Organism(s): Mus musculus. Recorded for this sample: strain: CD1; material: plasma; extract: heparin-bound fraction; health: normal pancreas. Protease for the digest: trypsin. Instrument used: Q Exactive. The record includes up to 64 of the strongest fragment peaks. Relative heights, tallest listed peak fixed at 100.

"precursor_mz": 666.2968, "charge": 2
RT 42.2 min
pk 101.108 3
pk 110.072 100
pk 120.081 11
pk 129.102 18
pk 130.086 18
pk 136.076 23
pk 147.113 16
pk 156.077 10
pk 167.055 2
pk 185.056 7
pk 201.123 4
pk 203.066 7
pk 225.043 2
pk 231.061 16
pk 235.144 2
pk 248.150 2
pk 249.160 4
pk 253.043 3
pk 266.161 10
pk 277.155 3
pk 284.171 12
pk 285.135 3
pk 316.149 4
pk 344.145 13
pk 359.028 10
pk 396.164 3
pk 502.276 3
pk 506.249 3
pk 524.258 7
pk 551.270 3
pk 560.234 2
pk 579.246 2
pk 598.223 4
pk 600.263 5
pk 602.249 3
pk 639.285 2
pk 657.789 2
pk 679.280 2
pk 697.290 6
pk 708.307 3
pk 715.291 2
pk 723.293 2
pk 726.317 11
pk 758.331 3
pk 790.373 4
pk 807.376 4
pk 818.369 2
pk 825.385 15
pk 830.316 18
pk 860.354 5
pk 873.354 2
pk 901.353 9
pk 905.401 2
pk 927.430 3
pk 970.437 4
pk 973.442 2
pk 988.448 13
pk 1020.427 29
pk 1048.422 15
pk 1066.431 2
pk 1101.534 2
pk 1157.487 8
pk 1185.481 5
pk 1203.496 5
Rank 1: DDLYVSDAFHK with a sodium ion in place of a proton (+21.982 Da) (unlocalised)
Certainty: good, 90%
Protein's organism: Mus musculus
Neutral mass: 1330.579 Da
Interpreted peaks:
pk 101.108 3 [immonium K]
pk 110.072 100 [immonium H]
pk 120.081 11 [immonium F]
pk 129.102 18 [y(1)-H2O+]
pk 130.086 18 [y(1)-NH3+]
pk 136.076 23 [immonium Y]
pk 147.113 16 [y(1)+]
pk 156.077 10 [unassigned]
pk 167.055 2 [unassigned]
pk 185.056 7 [unassigned]
pk 201.123 4 [unassigned]
pk 203.066 7 [a(2)+]
pk 225.043 2 [unassigned]
pk 231.061 16 [b(2)+]
pk 235.144 2 [unassigned]
pk 248.150 2 [unassigned]
pk 249.160 4 [int LY-CO]
pk 253.043 3 [unassigned]
pk 266.161 10 [y(2)-H2O+]
pk 277.155 3 [int LY]
pk 284.171 12 [y(2)+]
pk 285.135 3 [int FH]
pk 316.149 4 [a(3)+]
pk 344.145 13 [b(3)+]
pk 359.028 10 [unassigned]
pk 396.164 3 [unassigned]
pk 502.276 3 [y(4)+]
pk 506.249 3 [unassigned]
pk 524.258 7 [unassigned]
pk 551.270 3 [y(9)++]
pk 560.234 2 [unassigned]
pk 579.246 2 [unassigned]
pk 598.223 4 [unassigned]
pk 600.263 5 [unassigned]
pk 602.249 3 [unassigned]
pk 639.285 2 [y(5)+]
pk 657.789 2 [parent-NH3++]
pk 679.280 2 [unassigned]
pk 697.290 6 [unassigned]
pk 708.307 3 [y(6)-H2O+]
pk 715.291 2 [unassigned]
pk 723.293 2 [unassigned]
pk 726.317 11 [y(6)+]
pk 758.331 3 [unassigned]
pk 790.373 4 [unassigned]
pk 807.376 4 [y(7)-H2O+]
pk 818.369 2 [unassigned]
pk 825.385 15 [y(7)+]
pk 830.316 18 [b(7)+]
pk 860.354 5 [unassigned]
pk 873.354 2 [a(8)+]
pk 901.353 9 [b(8)+]
pk 905.401 2 [unassigned]
pk 927.430 3 [unassigned]
pk 970.437 4 [y(8)-H2O+]
pk 973.442 2 [unassigned]
pk 988.448 13 [y(8)+]
pk 1020.427 29 [a(9)+]
pk 1048.422 15 [b(9)+]
pk 1066.431 2 [unassigned]
pk 1101.534 2 [y(9)+]
pk 1157.487 8 [a(10)+]
pk 1185.481 5 [b(10)+]
pk 1203.496 5 [unassigned]